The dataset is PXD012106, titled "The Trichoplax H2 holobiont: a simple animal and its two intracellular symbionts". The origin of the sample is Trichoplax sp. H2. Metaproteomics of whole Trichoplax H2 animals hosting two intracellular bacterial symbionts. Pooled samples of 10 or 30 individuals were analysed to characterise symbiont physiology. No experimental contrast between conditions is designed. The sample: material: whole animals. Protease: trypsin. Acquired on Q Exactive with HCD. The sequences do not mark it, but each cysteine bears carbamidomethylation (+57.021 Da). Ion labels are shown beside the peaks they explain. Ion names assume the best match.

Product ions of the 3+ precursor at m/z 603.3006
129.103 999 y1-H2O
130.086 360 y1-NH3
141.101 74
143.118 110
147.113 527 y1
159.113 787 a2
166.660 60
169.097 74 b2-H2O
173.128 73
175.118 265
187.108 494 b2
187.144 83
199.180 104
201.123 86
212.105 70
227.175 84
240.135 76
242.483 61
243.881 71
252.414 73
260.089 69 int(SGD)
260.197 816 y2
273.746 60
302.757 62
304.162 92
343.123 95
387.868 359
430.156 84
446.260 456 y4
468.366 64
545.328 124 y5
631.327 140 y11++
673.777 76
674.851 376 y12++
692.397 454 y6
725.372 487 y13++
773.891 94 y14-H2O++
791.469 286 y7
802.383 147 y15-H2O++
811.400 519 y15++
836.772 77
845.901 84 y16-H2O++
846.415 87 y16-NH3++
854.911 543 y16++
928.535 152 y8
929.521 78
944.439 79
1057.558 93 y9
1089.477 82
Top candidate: VSGDTSGFEHVFVGELK 0.99
Precursor error: +0.6 ppm
Share of listed intensity explained: 77%
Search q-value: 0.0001
Protein: Uridylate-specific endoribonuclease (TRIADDRAFT_37961, B3S1B2)
Location: 159-175
Order not fixed by the main ion series: G3-D4, G7-F8, G14-E15